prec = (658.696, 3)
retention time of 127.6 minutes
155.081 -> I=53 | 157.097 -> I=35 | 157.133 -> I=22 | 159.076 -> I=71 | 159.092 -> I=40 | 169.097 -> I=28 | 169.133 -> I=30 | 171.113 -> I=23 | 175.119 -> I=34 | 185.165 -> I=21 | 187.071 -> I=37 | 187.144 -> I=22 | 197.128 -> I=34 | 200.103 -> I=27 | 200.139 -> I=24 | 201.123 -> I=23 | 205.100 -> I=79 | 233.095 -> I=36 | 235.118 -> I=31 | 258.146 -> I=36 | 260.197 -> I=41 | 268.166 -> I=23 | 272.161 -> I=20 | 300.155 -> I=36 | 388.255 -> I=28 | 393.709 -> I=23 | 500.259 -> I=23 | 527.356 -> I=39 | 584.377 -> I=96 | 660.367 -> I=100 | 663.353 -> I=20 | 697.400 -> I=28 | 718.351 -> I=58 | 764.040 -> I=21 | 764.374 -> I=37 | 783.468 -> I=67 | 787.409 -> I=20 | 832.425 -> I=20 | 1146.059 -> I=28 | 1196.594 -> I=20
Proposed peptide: TMLGFIATDAAVAQPVLQK (0.90)
Mods: none | Molecular formula: C89H148N22O26S | Calculated mass: 1973.0656 Da | Matched intensity: 25% | Bonds covered: 5 of 18 | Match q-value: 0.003 | From protein: Arginine biosynthesis bifunctional protein ArgJ (argJ, Q1LIN7) | Residues: 193-211 | Termini: one end was not made by the enzyme
Assigned peaks: y3+ (388.26); y5+ (584.38); y7+ (783.47); b2+ (233.10); b6+ (663.35); y2-NH3+ (258.15); a2+ (205.10)

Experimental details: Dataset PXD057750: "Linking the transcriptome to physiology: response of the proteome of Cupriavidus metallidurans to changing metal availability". Organism: Cupriavidus metallidurans CH34. Recorded for this sample: medium: Tris-buffered mineral salt medium with sodium gluconate. Protease: trypsin. Measured on Orbitrap Exploris 480 (HCD).